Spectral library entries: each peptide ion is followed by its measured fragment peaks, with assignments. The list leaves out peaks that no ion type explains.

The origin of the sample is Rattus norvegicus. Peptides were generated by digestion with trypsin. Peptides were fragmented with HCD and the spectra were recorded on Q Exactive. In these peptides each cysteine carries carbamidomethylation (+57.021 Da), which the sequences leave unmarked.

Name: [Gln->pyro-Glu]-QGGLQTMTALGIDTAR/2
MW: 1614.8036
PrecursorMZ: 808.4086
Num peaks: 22
175.119 47 y1
228.135 15 internal GGL
242.150 100 internal ALG
311.172 42 a4
339.165 17 b4
347.202 20 y3
355.234 41 internal ALGI
462.229 19 y4
467.226 25 b5
550.259 30 b6-H2O
551.251 16 b6-NH3
566.300 19 y11-H2O^2
568.273 29 b6
632.336 54 y6
745.417 29 y7
816.451 22 y8
917.511 49 y9
1030.536 16 y10-H2O
1048.548 32 y10
1131.588 20 y11-H2O
1149.596 42 y11
1259.646 15 y12-H2O
Reliability: 99%